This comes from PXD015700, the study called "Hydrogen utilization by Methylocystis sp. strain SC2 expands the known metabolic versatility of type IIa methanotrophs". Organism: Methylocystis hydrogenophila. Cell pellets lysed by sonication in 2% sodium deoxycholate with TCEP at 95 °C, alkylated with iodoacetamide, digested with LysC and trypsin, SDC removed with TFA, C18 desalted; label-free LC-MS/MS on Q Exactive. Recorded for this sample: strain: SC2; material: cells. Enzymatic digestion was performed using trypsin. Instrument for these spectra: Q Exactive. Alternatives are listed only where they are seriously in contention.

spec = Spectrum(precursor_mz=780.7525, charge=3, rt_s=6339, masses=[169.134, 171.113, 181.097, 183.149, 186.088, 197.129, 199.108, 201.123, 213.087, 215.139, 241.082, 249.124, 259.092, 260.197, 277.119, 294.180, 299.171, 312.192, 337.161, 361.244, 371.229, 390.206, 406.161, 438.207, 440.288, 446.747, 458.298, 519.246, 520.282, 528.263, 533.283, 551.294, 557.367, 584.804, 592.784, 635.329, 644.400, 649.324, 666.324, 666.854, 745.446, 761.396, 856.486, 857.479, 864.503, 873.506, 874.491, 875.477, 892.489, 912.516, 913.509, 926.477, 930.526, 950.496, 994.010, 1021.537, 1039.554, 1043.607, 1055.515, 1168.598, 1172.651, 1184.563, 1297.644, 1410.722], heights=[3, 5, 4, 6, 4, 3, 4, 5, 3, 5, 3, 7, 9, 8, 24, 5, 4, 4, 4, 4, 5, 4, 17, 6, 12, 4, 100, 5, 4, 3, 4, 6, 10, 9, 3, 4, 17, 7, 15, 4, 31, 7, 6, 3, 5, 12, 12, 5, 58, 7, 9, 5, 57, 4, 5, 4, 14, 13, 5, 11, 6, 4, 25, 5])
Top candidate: AQHTIDLIFEELGQTSVPTIK, probability 0.99
Formula: C105H170N26O34
Precursor error: -0.7 ppm
Share of listed intensity explained: 88%
Cleavages seen: 17 of 20
Neutral mass: 2339.236 Da
Residues the ladder does not order: A1-H3, I20-K21
Explained peaks: 169.13 (VP-CO internal), 171.11 (LG internal), 181.10 (PT-H2O internal), 186.09 (GQ internal), 197.13 (VP internal), 199.11 (PT internal), 215.14 (TI internal), 241.08 (EE-H2O internal), 249.12 (FE-CO internal), 259.09 (EE internal), 260.20 (y2), 277.12 (FE internal), 294.18 (PTI-H2O internal), 299.17 (LGQ internal), 312.19 (PTI internal), 337.16 (b3), 361.24 (y3), 390.21 (b7²⁺), 406.16 (FEE internal), 438.21 (b4), 440.29 (y4-H2O), 446.75 (b8²⁺), 458.30 (y4), 519.25 (IFEE internal), 520.28 (b9²⁺), 533.28 (b5-H2O), 551.29 (b5), 557.37 (y5), 584.80 (b10²⁺), 644.40 (y6), 649.32 (b11²⁺), 666.32 (b6), 745.45 (y7), 761.40 (b7-H2O), 856.49 (y8-NH3), 873.51 (y8), 892.49 (b8), 912.52 (y9-H2O), 913.51 (y9-NH3), 930.53 (y9), 1021.54 (b9-H2O), 1039.55 (b9), 1043.61 (y10), 1168.60 (b10), 1172.65 (y11), 1297.64 (b11), 1410.72 (b12)